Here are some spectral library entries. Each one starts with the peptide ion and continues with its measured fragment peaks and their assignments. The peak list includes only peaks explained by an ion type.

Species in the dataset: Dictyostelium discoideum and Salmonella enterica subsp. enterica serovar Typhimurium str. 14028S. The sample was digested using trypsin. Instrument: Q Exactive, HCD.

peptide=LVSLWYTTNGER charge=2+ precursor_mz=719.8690
136.075  183 (imm Y)
159.091  495 (imm W)
173.128  231 (SL-CO internal)
175.118  191 (y1)
183.112  48 (SL-H2O internal)
185.164  783 (a2)
187.107  28 (VS internal)
201.122  137 (SL internal)
213.159  548 (b2)
282.180  437 (b3-H2O)
300.193  335 (b3)
322.154  78 (WY-CO internal)
350.148  46 (WY internal)
361.182  48 (y3)
387.201  112 (SLW internal)
395.264  126 (b4-H2O)
475.225  62 (y4)
505.223  57 (y8-NH3²⁺)
576.273  145 (y5)
677.319  528 (y6)
823.357  77 (y7-NH3)
840.381  999 (y7)
1009.439  59 (y8-NH3)
1026.459  831 (y8)
1139.547  208 (y9)
1226.575  612 (y10)
P(correct): 99%